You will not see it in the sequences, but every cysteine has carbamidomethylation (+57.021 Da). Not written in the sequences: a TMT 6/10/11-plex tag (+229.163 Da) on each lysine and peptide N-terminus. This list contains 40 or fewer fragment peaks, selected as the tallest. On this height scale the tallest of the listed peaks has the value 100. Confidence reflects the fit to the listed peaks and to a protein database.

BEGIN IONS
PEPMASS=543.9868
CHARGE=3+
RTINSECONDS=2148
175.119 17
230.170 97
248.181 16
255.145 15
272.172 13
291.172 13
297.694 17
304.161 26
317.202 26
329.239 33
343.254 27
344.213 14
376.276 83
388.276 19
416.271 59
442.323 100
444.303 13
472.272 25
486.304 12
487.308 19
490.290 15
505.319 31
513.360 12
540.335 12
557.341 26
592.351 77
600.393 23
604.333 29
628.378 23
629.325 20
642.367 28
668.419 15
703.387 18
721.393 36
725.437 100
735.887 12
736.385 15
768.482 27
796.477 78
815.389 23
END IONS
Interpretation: VIPEGALESEK
Conf.: almost certain
Modifications: only the fixed ones
Precursor error: -0.3 ppm
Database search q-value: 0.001
Organism: Rattus norvegicus
Precursor neutral mass: 1628.939 Da
Residues the ladder does not order: P3-E4
Explained peaks:
725.44,b5
442.32,b2
230.17,tag ion
376.28,y1
796.48,b6
592.35,y3
721.39,y4
329.24,b1
505.32,y2
768.48,a6
487.31,y2-H2O
703.39,y4-H2O
668.42,b4

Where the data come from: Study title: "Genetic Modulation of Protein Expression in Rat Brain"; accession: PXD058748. The sample was prepared from Rattus norvegicus. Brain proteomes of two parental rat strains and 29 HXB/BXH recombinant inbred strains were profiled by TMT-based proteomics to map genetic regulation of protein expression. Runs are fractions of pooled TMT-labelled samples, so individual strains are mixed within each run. Sample conditions: material: whole brain. The proteins were cleaved with trypsin. Measured on Orbitrap Fusion (HCD).